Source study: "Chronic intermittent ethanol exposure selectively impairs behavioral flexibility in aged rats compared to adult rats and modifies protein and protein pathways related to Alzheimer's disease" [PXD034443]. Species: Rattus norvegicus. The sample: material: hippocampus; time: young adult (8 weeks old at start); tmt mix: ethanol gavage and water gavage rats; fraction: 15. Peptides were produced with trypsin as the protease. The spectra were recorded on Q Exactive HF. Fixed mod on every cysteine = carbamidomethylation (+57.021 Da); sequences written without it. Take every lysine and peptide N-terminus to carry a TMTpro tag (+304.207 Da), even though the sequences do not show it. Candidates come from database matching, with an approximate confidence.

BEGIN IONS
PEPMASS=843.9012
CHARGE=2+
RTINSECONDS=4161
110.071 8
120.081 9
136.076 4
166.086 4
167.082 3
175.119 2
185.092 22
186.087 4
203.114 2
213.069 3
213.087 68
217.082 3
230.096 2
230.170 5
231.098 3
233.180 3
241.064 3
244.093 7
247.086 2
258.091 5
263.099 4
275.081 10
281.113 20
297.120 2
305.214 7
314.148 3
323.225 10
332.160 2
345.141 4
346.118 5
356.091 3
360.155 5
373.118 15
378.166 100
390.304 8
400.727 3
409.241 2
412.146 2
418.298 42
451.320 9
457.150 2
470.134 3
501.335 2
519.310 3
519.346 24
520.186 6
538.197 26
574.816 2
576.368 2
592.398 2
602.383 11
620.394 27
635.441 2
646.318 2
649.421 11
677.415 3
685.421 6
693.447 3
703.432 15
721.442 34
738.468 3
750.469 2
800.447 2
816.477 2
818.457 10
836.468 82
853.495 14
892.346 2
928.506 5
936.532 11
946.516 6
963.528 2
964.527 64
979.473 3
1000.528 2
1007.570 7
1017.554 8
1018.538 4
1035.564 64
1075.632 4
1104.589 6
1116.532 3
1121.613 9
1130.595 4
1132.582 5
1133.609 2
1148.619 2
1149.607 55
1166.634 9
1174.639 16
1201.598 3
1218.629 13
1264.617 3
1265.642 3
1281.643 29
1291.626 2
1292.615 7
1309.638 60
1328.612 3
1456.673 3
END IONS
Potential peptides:
#1 ITTTDQANCPDF	0.99
PTMs: only the fixed ones | Calculated monoisotopic mass: 1685.7891 Da | Error: -0.8 ppm | Intensity explained: 81% | Cleavages seen: 11 of 11 | Observed mass: 1685.788 Da | Termini: one end was not made by the enzyme | Stretches of unproven order: none
Assigned peaks:
120.081  imm F
166.086  y1
185.092  internal-PD-CO
186.087  internal-AN
213.087  internal-PD
217.082  internal-TD
230.096  internal-CP-CO
244.093  internal-DQ
247.086  internal-NC-CO
258.091  internal-CP
263.099  y2-H2O
275.081  internal-NC
281.113  y2
305.214  whole tag
314.148  internal-QAN
345.141  internal-TDQ
346.118  internal-ANC
360.155  y3-H2O
373.118  internal-CPD
378.166  y3
390.304  a1
418.298  b1
501.335  b2-H2O
519.346  b2
520.186  y4-H2O
538.197  y4
592.398  a3
602.383  b3-H2O
620.394  b3
693.447  a4
703.432  b4-H2O
721.442  b4
818.457  b5-H2O
836.468  b5
936.532  a6
946.516  b6-H2O
964.527  b6
1007.570  a7
1017.554  b7-H2O
1018.538  b7-NH3
1035.564  b7
1121.613  a8
1132.582  b8-NH3
1149.607  b8
1281.643  a9
1291.626  b9-H2O
1292.615  b9-NH3
1309.638  b9